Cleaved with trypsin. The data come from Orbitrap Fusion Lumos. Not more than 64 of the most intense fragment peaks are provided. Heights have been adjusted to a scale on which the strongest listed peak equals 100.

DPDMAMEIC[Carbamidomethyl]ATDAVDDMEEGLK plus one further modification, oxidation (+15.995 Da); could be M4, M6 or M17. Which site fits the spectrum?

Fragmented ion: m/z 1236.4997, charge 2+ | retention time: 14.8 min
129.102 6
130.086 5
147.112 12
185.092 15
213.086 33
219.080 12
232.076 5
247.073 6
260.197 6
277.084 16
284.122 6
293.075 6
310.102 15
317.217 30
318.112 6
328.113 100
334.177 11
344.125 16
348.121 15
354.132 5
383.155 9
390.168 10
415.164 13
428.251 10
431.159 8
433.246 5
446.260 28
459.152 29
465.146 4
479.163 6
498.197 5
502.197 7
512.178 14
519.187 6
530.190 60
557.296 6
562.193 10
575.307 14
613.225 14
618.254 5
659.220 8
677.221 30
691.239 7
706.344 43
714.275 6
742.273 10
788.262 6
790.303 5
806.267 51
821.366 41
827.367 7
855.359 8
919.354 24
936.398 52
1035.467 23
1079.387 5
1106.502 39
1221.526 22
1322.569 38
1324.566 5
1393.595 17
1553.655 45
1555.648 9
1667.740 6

Ion(s) b4 at 459.152 and b5 at 530.190: match for M6, no match for M4. The signal assigned to b7 at 806.267, y8 at 936.398 and y14 at 1553.655 is compatible with M6 and not with M17. Modified at M6: DPDMAM[Oxidation]EIC[Carbamidomethyl]ATDAVDDMEEGLK.

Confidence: 0.99
Labelled peaks: 129.102 (y1-H2O), 130.086 (y1-NH3), 147.112 (y1), 185.092 (a2), 213.086 (b2), 219.080 (internal AM[Oxidation]), 232.076 (internal C[Carbamidomethyl]A), 247.073 (internal DM), 260.197 (y2), 277.084 (internal M[Oxidation]E), 310.102 (b3-H2O), 317.217 (y3), 318.112 (internal DMA), 328.113 (b3), 344.125 (internal PDM), 348.121 (internal AM[Oxidation]E), 390.168 (internal M[Oxidation]EI), 415.164 (internal PDMA), 428.251 (y4-H2O), 431.159 (a4), 446.260 (y4), 459.152 (b4), 465.146 (internal DMAM[Oxidation]), 479.163 (internal MAM[Oxidation]E), 502.197 (a5), 512.178 (b5-H2O), 530.190 (b5), 557.296 (y5-H2O), 575.307 (y5), 613.225 (b6-CH4SO), 659.220 (b6-H2O), 677.221 (b6), 691.239 (internal PDMAM[Oxidation]E), 706.344 (y6), 742.273 (b7-CH4SO), 788.262 (b7-H2O), 806.267 (b7), 821.366 (y7), 855.359 (b8-CH4SO), 919.354 (b8), 936.398 (y8), 1035.467 (y9), 1079.387 (b9), 1106.502 (y10), 1221.526 (y11), 1322.569 (y12), 1393.595 (y13), 1553.655 (y14)